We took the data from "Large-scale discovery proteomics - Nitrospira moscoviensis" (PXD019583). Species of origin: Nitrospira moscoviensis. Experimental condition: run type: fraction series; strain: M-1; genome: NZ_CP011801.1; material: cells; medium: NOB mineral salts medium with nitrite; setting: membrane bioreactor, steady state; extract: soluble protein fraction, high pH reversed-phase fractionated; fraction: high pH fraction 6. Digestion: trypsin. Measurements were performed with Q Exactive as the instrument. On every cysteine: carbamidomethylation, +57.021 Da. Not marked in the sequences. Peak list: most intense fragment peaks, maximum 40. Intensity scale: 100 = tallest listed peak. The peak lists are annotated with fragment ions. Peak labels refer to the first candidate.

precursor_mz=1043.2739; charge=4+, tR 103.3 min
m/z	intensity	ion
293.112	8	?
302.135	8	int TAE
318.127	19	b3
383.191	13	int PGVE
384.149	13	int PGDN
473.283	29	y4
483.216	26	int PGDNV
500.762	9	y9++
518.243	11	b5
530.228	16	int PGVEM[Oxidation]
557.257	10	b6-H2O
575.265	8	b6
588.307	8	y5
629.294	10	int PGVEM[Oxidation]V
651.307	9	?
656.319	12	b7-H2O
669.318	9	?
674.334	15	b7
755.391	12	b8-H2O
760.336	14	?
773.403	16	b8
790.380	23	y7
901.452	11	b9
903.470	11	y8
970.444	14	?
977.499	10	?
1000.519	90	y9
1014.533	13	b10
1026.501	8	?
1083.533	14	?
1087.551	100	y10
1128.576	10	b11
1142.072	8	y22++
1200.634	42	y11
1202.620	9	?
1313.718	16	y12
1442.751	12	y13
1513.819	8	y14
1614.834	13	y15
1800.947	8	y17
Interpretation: TTDVTGVVQLNPGVEM[Oxidation]VMPGDNVSVTAELISPIAMDQGLR
ID confidence: 0.50
Other contenders: TTDVTGVVQLNPGVEMVM[Oxidation]PGDNVSVTAELISPIAMDQGLR - 0.45
Localization is not certain.
Protein's organism: Nitrospira moscoviensis